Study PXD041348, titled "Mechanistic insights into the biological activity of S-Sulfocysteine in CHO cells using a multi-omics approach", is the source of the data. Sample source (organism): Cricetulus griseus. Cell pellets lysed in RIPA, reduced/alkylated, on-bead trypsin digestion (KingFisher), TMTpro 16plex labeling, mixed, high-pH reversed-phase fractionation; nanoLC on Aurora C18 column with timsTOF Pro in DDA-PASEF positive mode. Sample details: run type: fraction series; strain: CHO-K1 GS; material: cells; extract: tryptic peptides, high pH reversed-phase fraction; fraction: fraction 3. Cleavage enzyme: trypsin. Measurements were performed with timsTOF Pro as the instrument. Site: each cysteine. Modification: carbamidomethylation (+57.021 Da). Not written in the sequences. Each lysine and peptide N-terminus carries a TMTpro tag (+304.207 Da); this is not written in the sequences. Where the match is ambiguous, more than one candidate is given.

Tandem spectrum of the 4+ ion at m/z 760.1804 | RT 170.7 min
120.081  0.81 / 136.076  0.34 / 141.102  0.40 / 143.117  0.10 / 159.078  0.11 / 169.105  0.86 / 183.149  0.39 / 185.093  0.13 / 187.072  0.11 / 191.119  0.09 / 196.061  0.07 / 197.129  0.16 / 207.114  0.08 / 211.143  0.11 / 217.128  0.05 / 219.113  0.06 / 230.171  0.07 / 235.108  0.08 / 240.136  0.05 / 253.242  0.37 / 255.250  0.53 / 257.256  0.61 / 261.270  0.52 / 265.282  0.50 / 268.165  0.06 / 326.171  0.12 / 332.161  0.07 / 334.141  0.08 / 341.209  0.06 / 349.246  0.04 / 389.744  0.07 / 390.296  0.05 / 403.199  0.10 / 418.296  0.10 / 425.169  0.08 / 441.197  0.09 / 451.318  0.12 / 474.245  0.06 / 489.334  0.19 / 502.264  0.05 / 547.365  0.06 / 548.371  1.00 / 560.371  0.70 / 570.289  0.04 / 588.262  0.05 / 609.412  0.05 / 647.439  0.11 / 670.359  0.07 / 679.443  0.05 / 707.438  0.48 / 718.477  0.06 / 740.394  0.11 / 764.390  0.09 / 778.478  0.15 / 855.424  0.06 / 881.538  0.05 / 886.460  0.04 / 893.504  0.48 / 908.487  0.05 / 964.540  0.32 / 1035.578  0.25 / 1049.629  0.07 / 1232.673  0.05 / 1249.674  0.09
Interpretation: IAAFADAAVDPIDFPVAPAYAVPK [high]
Modifications: only the fixed ones
Formula: C132[13C]14H223N27[15N]4O38
Calculated monoisotopic mass: 3036.6821 Da
Mass error: +3.4 ppm
Share of listed intensity explained: 57%
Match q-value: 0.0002
Protein match: Acetyl-CoA acetyltransferase, mitochondrial (Acat1, G3I0C8)
Protein positions: 309-332
Organism: Cricetulus griseus
Measured neutral mass: 3036.692 Da
Residues whose order the peaks leave open: V9-D10, P11-A17, P18-A19
Ion assignments:
| m/z | ion |
|---|---|
| 120.081 | immonium F |
| 136.076 | immonium Y |
| 183.149 | internal-PI-28 |
| 187.072 | internal-AD |
| 191.119 | internal-AF-28 |
| 197.129 | internal-PV |
| 207.114 | internal-AY-28 |
| 211.143 | internal-PI |
| 219.113 | internal-AF |
| 235.108 | internal-AY |
| 268.165 | internal-PVA |
| 326.171 | internal-DPI |
| 332.161 | internal-PAY |
| 334.141 | internal-FAD |
| 403.199 | internal-APAY |
| 418.296 | b1 |
| 441.197 | internal-DPID |
| 451.318 | y1 |
| 489.334 | b2 |
| 502.264 | internal-PAYAV |
| 548.371 | y2 |
| 560.371 | b3 |
| 570.289 | internal-PIDFP |
| 647.439 | y3 |
| 679.443 | a4 |
| 707.438 | b4 |
| 718.477 | y4 |
| 778.478 | b5 |
| 881.538 | y5 |
| 893.504 | b6 |
| 964.540 | b7 |
| 1035.578 | b8 |
| 1049.629 | y7 |
| 1249.674 | b10 |